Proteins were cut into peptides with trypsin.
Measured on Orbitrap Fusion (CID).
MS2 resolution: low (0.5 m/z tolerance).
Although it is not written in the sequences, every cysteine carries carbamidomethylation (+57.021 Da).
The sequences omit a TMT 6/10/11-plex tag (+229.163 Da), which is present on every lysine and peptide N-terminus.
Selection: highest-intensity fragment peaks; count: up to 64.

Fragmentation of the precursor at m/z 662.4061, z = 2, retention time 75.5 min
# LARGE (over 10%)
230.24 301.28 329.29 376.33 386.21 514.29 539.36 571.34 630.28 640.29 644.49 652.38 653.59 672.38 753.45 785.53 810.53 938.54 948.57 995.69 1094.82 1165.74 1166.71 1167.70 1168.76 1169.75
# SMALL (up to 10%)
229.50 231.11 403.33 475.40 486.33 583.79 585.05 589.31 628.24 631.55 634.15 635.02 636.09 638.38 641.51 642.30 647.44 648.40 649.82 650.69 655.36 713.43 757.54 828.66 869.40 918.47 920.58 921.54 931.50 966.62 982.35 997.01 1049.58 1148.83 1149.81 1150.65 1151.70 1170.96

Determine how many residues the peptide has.
Length: 8 residues.

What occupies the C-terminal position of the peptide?
Lysine, i.e. K.

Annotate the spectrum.
376.33 y1 +K; 539.36 y2 +Y; 652.38 y3 +L; 753.45 y4 +T; 810.53 y5 +G; 938.54 y6 +Q; 995.69 y7 +G; 329.29 b1 +V; 386.21 b2 +G; 514.29 b3 +Q; 571.34 b4 +G; 672.38 b5 +T; 785.53 b6 +L; 948.57 b7 +Y; 921.54 y6-NH3; 655.36 b5-NH3; 931.50 b7-NH3; 301.28 a1; 486.33 a3; 644.49 a5; 757.54 a6; 653.59 precursor-H2O^2

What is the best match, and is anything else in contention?
VGQGTLYK
ID confidence: firm
Other contenders: none

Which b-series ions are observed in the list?
b1, b2, b3, b4, b5, b6 and b7.